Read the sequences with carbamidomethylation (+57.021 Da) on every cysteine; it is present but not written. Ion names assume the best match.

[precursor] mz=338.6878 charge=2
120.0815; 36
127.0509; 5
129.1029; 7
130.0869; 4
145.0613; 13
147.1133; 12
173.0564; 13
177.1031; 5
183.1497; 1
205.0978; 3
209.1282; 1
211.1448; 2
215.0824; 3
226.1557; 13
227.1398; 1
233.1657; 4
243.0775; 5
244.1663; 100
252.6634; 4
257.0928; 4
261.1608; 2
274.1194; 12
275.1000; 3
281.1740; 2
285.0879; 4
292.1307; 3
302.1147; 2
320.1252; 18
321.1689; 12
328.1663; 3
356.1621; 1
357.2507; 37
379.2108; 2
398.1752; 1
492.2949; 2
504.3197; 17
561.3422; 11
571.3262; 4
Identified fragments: 120.0815: imm. F, 129.1029: y1-H2O, 130.0869: y1-NH3, 145.0613: a2, 147.1133: y1, 173.0564: b2, 177.1031: int(GF-CO), 183.1497: int(IP-CO), 205.0978: int(GF), 211.1448: int(IP), 226.1557: y2-H2O, 227.1398: y2-NH3, 233.1657: int(FI-CO), 244.1663: y2, 252.6634: y4^2+, 261.1608: int(FI), 281.1740: y5^2+, 292.1307: a3, 302.1147: b3-H2O, 320.1252: b3, 357.2507: y3, 504.3197: y4, 561.3422: y5
First choice: DGFIPK
Confidence in the match: almost certain
Alternative assignments: nothing close
Mods: none
Elemental formula: C32H49N7O9
Calculated monoisotopic mass: 675.3592 Da
Error: +2.8 ppm
Matched intensity: 84%
From protein: Growth factor receptor-bound protein 2 (GRB2, P62993)
Taxon: Homo sapiens
Stretches of unproven order: none

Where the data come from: In terms of species, the sample is from Homo sapiens. Protease for the digest: trypsin. Fragmentation: HCD.